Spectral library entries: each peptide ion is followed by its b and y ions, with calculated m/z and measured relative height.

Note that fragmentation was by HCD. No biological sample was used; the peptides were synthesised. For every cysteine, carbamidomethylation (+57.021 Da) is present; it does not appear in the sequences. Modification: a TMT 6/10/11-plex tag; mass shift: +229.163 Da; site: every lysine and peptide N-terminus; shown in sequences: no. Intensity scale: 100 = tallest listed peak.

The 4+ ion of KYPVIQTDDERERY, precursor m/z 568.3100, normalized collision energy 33
(182.081,4.0) y1 / (294.218,10.0) b1²⁺ / (312.167,7.0) y4²⁺ / (338.182,3.0) y2 / (375.749,18.0) b2²⁺ / (376.688,100.0) y5²⁺ / (424.276,1.0) b3²⁺ / (434.201,27.0) y6²⁺ / (467.225,2.0) y3 / (473.810,24.0) b4²⁺
(530.352,22.0) b5²⁺ / (542.239,1.0) y8²⁺ / (587.428,2.0) b1 / (594.381,11.0) b6²⁺ / (602.005,1.0) b11³⁺ / (644.905,2.0) b7²⁺ / (645.019,3.0) b12³⁺ / (662.810,2.0) y10²⁺ / (702.419,14.0) b8²⁺ / (750.491,2.0) b2
(759.932,35.0) b9²⁺ / (824.453,1.0) b10²⁺ / (842.402,2.0) y13²⁺ / (1059.697,1.0) b5

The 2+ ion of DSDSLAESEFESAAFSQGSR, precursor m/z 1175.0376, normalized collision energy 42
(175.119,24.0) y1 / (262.151,3.0) y2 / (319.172,10.0) y3 / (345.197,45.0) b1 / (432.229,13.0) b2 / (447.231,7.0) y4 / (534.263,10.0) y5 / (547.256,100.0) b3 / (634.288,52.0) b4 / (681.331,8.0) y6
(747.372,34.0) b5 / (752.369,7.0) y7 / (818.409,25.0) b6 / (823.406,6.0) y8 / (910.438,17.0) y9 / (947.452,17.0) b7 / (1034.484,8.0) b8 / (1039.480,2.0) y10 / (1163.526,9.0) b9 / (1186.549,9.0) y11
(1310.595,3.0) b10 / (1402.623,4.0) y13 / (1531.666,2.0) y14 / (1602.703,2.0) y15

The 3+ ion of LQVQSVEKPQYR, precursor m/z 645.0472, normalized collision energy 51
(175.119,47.0) y1 / (282.150,1.0) y4²⁺ / (338.182,14.0) y2 / (343.254,70.0) b1 / (460.779,2.0) y5²⁺ / (466.241,3.0) y3 / (471.313,100.0) b2 / (563.294,32.0) y4 / (570.381,26.0) b3 / (698.440,19.0) b4
(785.472,11.0) b5 / (884.540,2.0) b6 / (920.552,5.0) y5 / (1013.583,3.0) b7 / (1049.594,1.0) y6 / (1148.662,1.0) y7 / (1235.695,2.0) y8

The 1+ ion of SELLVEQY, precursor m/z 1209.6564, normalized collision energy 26
(310.140,1.0) y2 / (317.202,3.0) b1 / (446.245,15.0) b2 / (559.329,33.0) b3 / (672.413,80.0) b4 / (771.481,100.0) b5 / (900.524,79.0) b6 / (1028.583,57.0) b7

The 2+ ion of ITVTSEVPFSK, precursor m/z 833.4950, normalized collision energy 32
(343.254,31.0) b1 / (376.276,14.0) y1 / (444.302,24.0) b2 / (463.308,15.0) y2 / (543.370,19.0) b3 / (610.376,4.0) y3 / (644.418,15.0) b4 / (707.429,100.0) y4 / (731.450,8.0) b5 / (806.497,19.0) y5
(860.493,45.0) b6 / (935.540,6.0) y6 / (959.561,46.0) b7 / (1022.572,15.0) y7 / (1056.614,1.0) b8 / (1123.620,19.0) y8 / (1203.682,3.0) b9 / (1222.688,8.0) y9 / (1290.714,2.0) b10 / (1323.736,20.0) y10

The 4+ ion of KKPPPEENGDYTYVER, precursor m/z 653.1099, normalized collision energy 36
(175.119,36.0) y1 / (294.218,5.0) b1²⁺ / (304.162,7.0) y2 / (315.567,23.0) b2³⁺ / (347.918,27.0) b3³⁺ / (380.269,7.0) b4³⁺ / (403.230,27.0) y3 / (455.634,64.0) b6³⁺ / (472.847,63.0) b2²⁺ / (498.648,75.0) b7³⁺
(521.373,8.0) b3²⁺ / (536.662,63.0) b8³⁺ / (555.669,22.0) b9³⁺ / (566.293,72.0) y4 / (594.012,100.0) b10³⁺ / (648.366,7.0) b11³⁺ / (667.341,80.0) y5 / (682.947,48.0) b6²⁺ / (747.468,36.0) b7²⁺ / (784.847,6.0) y13²⁺
(804.490,20.0) b8²⁺ / (812.440,7.0) b15³⁺ / (830.404,67.0) y6 / (833.001,7.0) b9²⁺ / (890.514,61.0) b10²⁺ / (944.686,8.0) b2 / (945.431,21.0) y7 / (1002.453,26.0) y8 / (1116.496,21.0) y9 / (1245.538,6.0) y10

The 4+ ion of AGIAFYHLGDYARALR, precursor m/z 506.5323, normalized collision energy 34
(120.081,35.0) imm. F / (175.119,11.0) y1 / (288.203,2.0) y2 / (301.207,2.0) b1 / (358.229,9.0) b2 / (359.240,3.0) y3 / (375.224,50.0) y6²⁺ / (391.216,43.0) y10³⁺ / (432.738,2.0) y7²⁺ / (445.570,11.0) y11³⁺
(461.249,56.0) y8²⁺ / (471.313,24.0) b3 / (494.593,6.0) y12³⁺ / (495.274,22.0) b7²⁺ / (517.791,100.0) y9²⁺ / (542.350,55.0) b4 / (551.816,4.0) b8²⁺ / (555.967,1.0) y14³⁺ / (580.327,2.0) b9²⁺ / (586.320,74.0) y10²⁺
(637.840,15.0) b10²⁺ / (667.852,28.0) y11²⁺ / (689.418,43.0) b5 / (719.372,1.0) b11²⁺ / (741.386,8.0) y12²⁺ / (749.442,3.0) y6 / (776.905,4.0) y13²⁺ / (852.482,22.0) b6

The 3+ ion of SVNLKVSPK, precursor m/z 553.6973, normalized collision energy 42
(317.202,43.0) b1 / (376.276,61.0) y1 / (416.271,18.0) b2 / (473.328,100.0) y2 / (500.831,47.0) b5²⁺ / (508.847,12.0) y5²⁺ / (530.314,40.0) b3 / (550.366,24.0) b6²⁺ / (560.361,61.0) y3 / (565.389,12.0) y6²⁺
(593.882,29.0) b7²⁺ / (622.411,16.0) y7²⁺ / (643.398,21.0) b4 / (659.429,32.0) y4 / (671.945,8.0) y8²⁺ / (1000.656,5.0) b5